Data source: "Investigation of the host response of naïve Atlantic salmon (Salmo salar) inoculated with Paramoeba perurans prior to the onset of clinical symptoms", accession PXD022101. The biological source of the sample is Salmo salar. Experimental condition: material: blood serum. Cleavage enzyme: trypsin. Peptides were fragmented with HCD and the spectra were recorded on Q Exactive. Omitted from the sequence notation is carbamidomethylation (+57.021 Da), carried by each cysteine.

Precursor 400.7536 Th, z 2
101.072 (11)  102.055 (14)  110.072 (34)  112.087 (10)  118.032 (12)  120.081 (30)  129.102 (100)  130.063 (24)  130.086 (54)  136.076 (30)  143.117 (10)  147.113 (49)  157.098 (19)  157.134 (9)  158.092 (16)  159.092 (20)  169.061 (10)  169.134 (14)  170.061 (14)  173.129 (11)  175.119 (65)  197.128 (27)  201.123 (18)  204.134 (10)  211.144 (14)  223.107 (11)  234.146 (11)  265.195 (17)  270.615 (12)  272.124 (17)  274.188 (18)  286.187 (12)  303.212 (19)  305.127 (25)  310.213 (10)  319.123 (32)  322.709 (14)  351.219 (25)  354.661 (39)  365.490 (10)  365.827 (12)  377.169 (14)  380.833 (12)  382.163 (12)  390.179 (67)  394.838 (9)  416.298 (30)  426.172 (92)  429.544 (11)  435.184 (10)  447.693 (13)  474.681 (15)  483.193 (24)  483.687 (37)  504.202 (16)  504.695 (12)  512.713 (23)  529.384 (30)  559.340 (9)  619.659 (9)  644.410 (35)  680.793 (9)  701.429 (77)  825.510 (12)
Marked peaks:
y1 +R: 175.12
y2 +K: 303.21
y3 +I: 416.30
y4 +I: 529.38
y4++: 265.20
y5 +D: 644.41
y5++: 322.71
y6 +G: 701.43
y6++: 351.22
b2 +VG: 157.10
b3 +D: 272.12
y1-NH3: 158.09
y2-NH3: 286.19
a2: 129.10
immonium R-NH3: 112.09
Putative peptide: VGDIIKR [secure, 99%]
Mods: none; Precursor error: +1.3 ppm; Intensity explained: 33%; Cleavages seen: 6 of 6; Termini: one end was not made by the enzyme; Residues whose order the peaks leave open: none